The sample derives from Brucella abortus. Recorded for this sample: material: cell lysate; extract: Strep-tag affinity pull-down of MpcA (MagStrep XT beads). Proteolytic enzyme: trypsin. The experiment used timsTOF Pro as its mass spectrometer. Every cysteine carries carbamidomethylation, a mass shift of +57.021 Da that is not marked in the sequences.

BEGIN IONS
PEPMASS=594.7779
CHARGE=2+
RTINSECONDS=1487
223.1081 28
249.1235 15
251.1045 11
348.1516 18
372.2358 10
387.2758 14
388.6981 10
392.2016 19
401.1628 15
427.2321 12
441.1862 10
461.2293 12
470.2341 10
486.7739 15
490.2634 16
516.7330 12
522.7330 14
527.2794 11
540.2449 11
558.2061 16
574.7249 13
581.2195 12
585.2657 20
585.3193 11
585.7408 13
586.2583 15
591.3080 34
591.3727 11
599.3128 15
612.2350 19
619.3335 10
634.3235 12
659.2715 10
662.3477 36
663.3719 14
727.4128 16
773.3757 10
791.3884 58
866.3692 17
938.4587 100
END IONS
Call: SYFEATVESR 99%
Calculated monoisotopic mass: 1187.5459 Da | Error: -3.9 ppm | Cleavages seen: 5 of 9
Assigned peaks: y4+ 490.2634; y5+ 591.3080; y6+ 662.3477; y7+ 791.3884; y8+ 938.4587; b2+ 251.1045; y7-H2O+ 773.3757; a2+ 223.1081